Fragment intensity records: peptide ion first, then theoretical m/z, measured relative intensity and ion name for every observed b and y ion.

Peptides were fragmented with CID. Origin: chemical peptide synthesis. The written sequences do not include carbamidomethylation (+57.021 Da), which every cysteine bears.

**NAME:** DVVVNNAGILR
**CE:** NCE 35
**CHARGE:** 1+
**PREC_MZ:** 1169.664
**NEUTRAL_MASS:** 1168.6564
458.309, 1.0 (y4)
529.346, 5.0 (y5)
643.389, 3.0 (y6)
712.362, 2.0 (b7)
757.432, 3.0 (y7)
856.500, 1.0 (y8)
882.468, 1.0 (b9)
955.568, 3.0 (y9)
1054.637, 100.0 (y10)

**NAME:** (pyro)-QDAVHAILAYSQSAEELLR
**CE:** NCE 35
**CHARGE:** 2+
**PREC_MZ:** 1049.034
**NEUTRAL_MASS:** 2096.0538
298.103, 1.0 (b3)
401.287, 3.0 (y3)
451.740, 2.0 (b9 2+)
530.330, 5.0 (y4)
534.231, 24.0 (b5)
576.788, 1.0 (b11 2+)
605.268, 36.0 (b6)
659.372, 3.0 (y5)
684.333, 4.0 (b13 2+)
690.362, 11.0 (y12 2+)
718.352, 49.0 (b7)
719.852, 14.0 (b14 2+)
730.409, 4.0 (y6)
782.422, 2.0 (y14 2+)
784.373, 3.0 (b15 2+)
817.441, 10.0 (y7)
831.436, 33.0 (b8)
848.894, 100.0 (b16 2+)
850.952, 49.0 (y15 2+)
900.486, 22.0 (y16 2+)
902.473, 30.0 (b9)
905.436, 5.0 (b17 2+)
936.005, 9.0 (y17 2+)
945.500, 10.0 (y8)
961.978, 83.0 (b18 2+)
993.518, 5.0 (y18 2+)
1032.532, 34.0 (y9)
1065.536, 9.0 (b10)
1152.568, 4.0 (b11)
1195.595, 39.0 (y10)
1266.632, 48.0 (y11)
1280.627, 4.0 (b12)
1367.659, 2.0 (b13)
1379.717, 59.0 (y12)
1438.696, 1.0 (b14)
1492.801, 26.0 (y13)
1563.838, 23.0 (y14)
1567.739, 6.0 (b15)
1809.865, 2.0 (b17)
1922.949, 9.0 (b18)

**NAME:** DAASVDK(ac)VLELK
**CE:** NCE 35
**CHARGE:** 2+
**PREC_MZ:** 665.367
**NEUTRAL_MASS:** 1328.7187
187.071, 1.0 (b2)
258.108, 14.0 (b3)
260.197, 42.0 (y2)
345.140, 10.0 (b4)
389.239, 100.0 (y3)
444.209, 9.0 (b5)
493.300, 2.0 (y8 2+)
502.324, 50.0 (y4)
535.772, 1.0 (b10 2+)
536.816, 12.0 (y9 2+)
559.236, 7.0 (b6)
572.335, 50.0 (y10 2+)
592.314, 1.0 (b11 2+)
601.392, 29.0 (y5)
607.853, 2.0 (y11 2+)
729.341, 12.0 (b7)
771.497, 14.0 (y6)
828.410, 32.0 (b8)
886.524, 94.0 (y7)
941.494, 86.0 (b9)
985.593, 36.0 (y8)
1070.536, 71.0 (b10)
1072.625, 67.0 (y9)
1143.662, 7.0 (y10)
1183.620, 36.0 (b11)

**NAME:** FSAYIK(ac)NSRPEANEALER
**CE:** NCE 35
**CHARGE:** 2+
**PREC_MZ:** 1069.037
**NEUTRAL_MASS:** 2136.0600
304.162, 1.0 (y2)
417.246, 5.0 (y3)
469.208, 4.0 (b4)
488.283, 37.0 (y4)
514.754, 1.0 (y9 2+)
555.291, 1.0 (b9 2+)
582.292, 2.0 (b5)
592.805, 3.0 (y10 2+)
617.325, 8.0 (y5)
636.321, 5.0 (y11 2+)
693.342, 6.0 (y12 2+)
703.857, 1.0 (b12 2+)
731.368, 7.0 (y6)
752.398, 6.0 (b6)
778.395, 9.0 (y13 2+)
802.405, 71.0 (y7)
825.400, 3.0 (b14 2+)
834.937, 5.0 (y14 2+)
860.918, 2.0 (b15 2+)
866.441, 3.0 (b7)
916.469, 6.0 (y15 2+)
917.460, 5.0 (b16 2+)
931.448, 4.0 (y8)
951.987, 13.0 (y16 2+)
953.473, 7.0 (b8)
981.981, 2.0 (b17 2+)
995.503, 6.0 (y17 2+)
1028.501, 100.0 (y9)
1109.574, 41.0 (b9)
1184.602, 1.0 (y10)
1206.627, 4.0 (b10)
1271.634, 3.0 (y11)
1335.669, 58.0 (b11)
1385.677, 2.0 (y12)
1406.706, 8.0 (b12)
1520.749, 10.0 (b13)
1649.792, 33.0 (b14)
1720.829, 6.0 (b15)
1833.913, 6.0 (b16)
1962.956, 26.0 (b17)

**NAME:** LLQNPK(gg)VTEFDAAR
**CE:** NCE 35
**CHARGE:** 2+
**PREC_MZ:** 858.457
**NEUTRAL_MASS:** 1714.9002
317.193, 14.0 (y3)
355.234, 13.0 (b3)
432.220, 8.0 (y4)
454.272, 3.0 (b7 2+)
469.277, 20.0 (b4)
566.330, 3.0 (b5)
575.796, 4.0 (y9 2+)
579.289, 22.0 (y5)
624.323, 91.0 (y10 2+)
681.344, 44.0 (y11 2+)
700.364, 1.0 (b11 2+)
708.331, 23.0 (y6)
735.883, 2.0 (b12 2+)
745.373, 21.0 (y12 2+)
801.915, 58.0 (y13 2+)
808.468, 9.0 (b6)
809.379, 86.0 (y7)
907.536, 23.0 (b7)
908.447, 42.0 (y8)
1008.584, 8.0 (b8)
1137.626, 9.0 (b9)
1150.585, 10.0 (y9)
1247.638, 100.0 (y10)
1284.695, 5.0 (b10)
1361.681, 40.0 (y11)
1399.722, 6.0 (b11)
1470.759, 2.0 (b12)
1489.739, 2.0 (y12)
1541.796, 4.0 (b13)